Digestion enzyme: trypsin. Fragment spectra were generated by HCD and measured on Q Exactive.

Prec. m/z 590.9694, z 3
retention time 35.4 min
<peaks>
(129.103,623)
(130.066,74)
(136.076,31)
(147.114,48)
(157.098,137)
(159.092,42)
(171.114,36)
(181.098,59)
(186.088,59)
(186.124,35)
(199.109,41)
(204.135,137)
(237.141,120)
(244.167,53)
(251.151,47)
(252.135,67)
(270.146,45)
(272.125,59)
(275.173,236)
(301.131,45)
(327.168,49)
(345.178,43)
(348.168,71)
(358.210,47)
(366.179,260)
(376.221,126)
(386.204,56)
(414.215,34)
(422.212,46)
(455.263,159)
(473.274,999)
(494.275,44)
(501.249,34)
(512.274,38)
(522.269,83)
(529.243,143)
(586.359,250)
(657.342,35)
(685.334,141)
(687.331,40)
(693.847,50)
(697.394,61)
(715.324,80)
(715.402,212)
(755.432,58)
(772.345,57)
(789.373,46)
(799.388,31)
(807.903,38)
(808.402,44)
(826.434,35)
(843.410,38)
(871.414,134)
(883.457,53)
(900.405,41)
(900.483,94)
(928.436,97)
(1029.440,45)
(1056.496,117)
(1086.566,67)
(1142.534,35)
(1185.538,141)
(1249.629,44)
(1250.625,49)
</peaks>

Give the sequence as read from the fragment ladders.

The precursor m/z of 590.9694 at charge 3+ translates to a neutral mass of 1769.886 Da.

y ladder, read from the C-terminal end, beginning with water plus a proton (19.018):
y1 147.114: +128.096 = K
y2 204.135: +57.021 = G
y3 275.173: +71.038 = A
y4 376.221: +101.048 = T
y5 473.274: +97.053 = P
y6 586.359: +113.085 = L/I
y7 715.402: +129.043 = E
y9 900.483: +185.081 = possibly A + N, or G + Q
y10 1086.566: +186.083 = W
y11 1249.629: +163.063 = Y
From the final y ion to the full peptide (MH+): 521.26 = an open gap

b ions: N-terminus first, starting mass one proton (1.007):
b(n) 157.098: +156.091 = possibly R, or G + V
b(n) 272.125: +115.027 = D
b(n) 522.269: +250.144 = possibly H + L/I
b(n) 685.334: +163.065 = Y
b(n) 871.414: +186.080 = W
b(n) 928.436: +57.022 = G
b(n) 1056.496: +128.060 = Q
b(n) 1185.538: +129.042 = E

These singly charged ions give only part of the sequence: [gap 156.091]D[gap 250.144]YWGQELPTAGK. Each L may be isoleucine.

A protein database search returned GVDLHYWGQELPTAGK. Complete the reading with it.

The gap of 156.091 is GV, calculated 156.090.
The gap of 250.144 is LH, calculated 250.143.
Total: 1769.874 Da calculated, 1769.886 Da from the precursor.

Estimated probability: 99%
Fragment assignments:
129.10  a(2)
136.08  immonium Y
147.11  y(1)
157.10  b(2)
159.09  immonium W
171.11  PT-CO internal
181.10  PT-H2O internal
186.09  GQ internal
186.12  y(2)-H2O
199.11  PT internal
204.14  y(2)
237.14  y(5)(2+)
251.15  LH internal
252.14  PTA-H2O internal
270.15  PTA internal
272.13  b(3)
275.17  y(3)
301.13  HY internal
327.17  PTAG internal
358.21  y(4)-H2O
366.18  DLH internal
376.22  y(4)
414.22  LHY internal
455.26  y(5)-H2O
473.27  y(5)
494.28  a(5)
522.27  b(5)
529.24  DLHY internal
586.36  y(6)
657.34  a(6)
685.33  b(6)
693.85  y(12)(2+)
697.39  y(7)-H2O
715.40  y(7)
799.39  y(14)-NH3(2+)
807.90  y(14)(2+)
808.40  y(14)(2+) M+1
826.43  y(8)-NH3
871.41  b(7)
883.46  y(9)-NH3
900.48  y(9)
928.44  b(8)
1056.50  b(9)
1086.57  y(10)
1185.54  b(10)
1249.63  y(11)
1250.63  y(11) M+1